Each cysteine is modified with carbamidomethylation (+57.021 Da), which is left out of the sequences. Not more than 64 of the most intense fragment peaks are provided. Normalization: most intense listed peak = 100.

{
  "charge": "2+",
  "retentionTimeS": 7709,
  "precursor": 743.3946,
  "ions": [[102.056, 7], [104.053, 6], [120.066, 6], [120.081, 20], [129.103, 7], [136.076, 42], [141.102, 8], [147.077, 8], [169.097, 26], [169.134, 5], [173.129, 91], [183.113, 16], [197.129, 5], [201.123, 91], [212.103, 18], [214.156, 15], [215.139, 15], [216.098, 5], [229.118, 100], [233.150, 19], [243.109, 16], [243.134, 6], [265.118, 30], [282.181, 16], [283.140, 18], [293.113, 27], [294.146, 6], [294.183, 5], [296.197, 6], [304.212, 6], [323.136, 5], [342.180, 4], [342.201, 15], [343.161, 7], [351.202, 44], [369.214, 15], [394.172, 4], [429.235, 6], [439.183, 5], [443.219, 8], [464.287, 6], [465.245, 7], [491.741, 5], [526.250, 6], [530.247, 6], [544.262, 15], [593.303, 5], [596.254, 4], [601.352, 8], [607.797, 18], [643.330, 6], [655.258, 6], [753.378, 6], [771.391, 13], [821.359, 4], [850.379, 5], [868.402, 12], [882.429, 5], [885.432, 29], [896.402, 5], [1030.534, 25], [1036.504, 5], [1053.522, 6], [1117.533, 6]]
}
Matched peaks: y1-H2O 102.056; y1 120.066; a2 201.123; y2-H2O 215.139; b2 229.118; y2 233.150; internal-PAI 282.181; internal-NPA 283.140; internal-VQN 342.180; b3 342.201; internal-DVQ 343.161; internal-PAIS 369.214; b4 429.235; b5-H2O 526.250; b5 544.262; y6 601.352; b6 643.330; b7-H2O 753.378; b7 771.391; b8-NH3 868.402; b8 885.432; b10-NH3 1036.504; b10 1053.522
Best match: VELSDVQNPAISIT
Match probability: 0.99
Mods: none
Mass error: +1.6 ppm
Protein: Very-long-chain (3R)-3-hydroxyacyl-CoA dehydratase 3 (HACD3, Q9P035)
Position in protein: 23-36
Taxon: Homo sapiens
Measured neutral mass: 1484.775 Da
Peptide ends: one end was not made by the enzyme
Order taken from the database: V1-E2, P9-A10, I11-S12

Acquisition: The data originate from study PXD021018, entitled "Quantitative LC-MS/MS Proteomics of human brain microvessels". The analysed material came from Homo sapiens. Enzyme used for proteolysis: trypsin. Note that the data were acquired on Q Exactive HF with HCD fragmentation.